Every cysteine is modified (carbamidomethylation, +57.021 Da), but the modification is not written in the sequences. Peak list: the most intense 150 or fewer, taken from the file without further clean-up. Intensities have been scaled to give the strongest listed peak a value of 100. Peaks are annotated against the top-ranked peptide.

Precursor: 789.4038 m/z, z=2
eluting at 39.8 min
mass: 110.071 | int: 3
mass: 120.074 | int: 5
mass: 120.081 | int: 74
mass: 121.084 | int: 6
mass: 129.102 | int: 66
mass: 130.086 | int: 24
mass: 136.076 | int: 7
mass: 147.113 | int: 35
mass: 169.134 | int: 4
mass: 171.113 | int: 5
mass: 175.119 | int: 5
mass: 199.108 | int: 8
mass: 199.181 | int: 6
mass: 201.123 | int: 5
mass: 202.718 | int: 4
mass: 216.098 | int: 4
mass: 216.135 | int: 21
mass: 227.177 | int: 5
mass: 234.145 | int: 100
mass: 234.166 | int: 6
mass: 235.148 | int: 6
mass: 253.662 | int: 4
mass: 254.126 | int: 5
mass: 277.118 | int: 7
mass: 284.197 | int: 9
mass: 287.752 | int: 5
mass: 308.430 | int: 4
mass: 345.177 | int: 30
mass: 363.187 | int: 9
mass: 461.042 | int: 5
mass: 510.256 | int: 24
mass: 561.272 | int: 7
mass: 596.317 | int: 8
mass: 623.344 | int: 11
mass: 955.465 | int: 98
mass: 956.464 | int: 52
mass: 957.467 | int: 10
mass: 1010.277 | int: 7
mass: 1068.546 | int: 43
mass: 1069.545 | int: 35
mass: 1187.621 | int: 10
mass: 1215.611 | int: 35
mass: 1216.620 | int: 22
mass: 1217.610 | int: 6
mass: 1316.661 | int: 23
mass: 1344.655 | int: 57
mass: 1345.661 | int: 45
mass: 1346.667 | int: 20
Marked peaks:
y1 147.113
y2 234.145
y3 363.187
y4 510.256
y5 623.344
b5 596.317
b8 955.465
b9 1068.546
b10 1215.611
b11 1344.655
y1-18 129.102
y1-17 130.086
y2-18 216.135
y3-18 345.177
a10 1187.621
a11 1316.661
internal TN 216.098
internal FE 277.118
imm F 120.081
imm F isotope 121.084
y2 isotope 235.148
b8 isotope 956.464
b8 2nd isotope 957.467
b9 isotope 1069.545
b10 isotope 1216.620
b11 isotope 1345.661
b11 2nd isotope 1346.667
Call: (-17.03)-QLTNRPFDIFESK - 99%
Modifications: cyclisation to pyroglutamate on the N-terminus; Theoretical neutral mass: 1576.7886 Da; Share of listed intensity explained: 88%; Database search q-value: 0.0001; Stretches of unproven order: Q1-R5, P6-D8

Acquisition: Sample details: organism: Helicobacter pylori. The sample was digested using trypsin.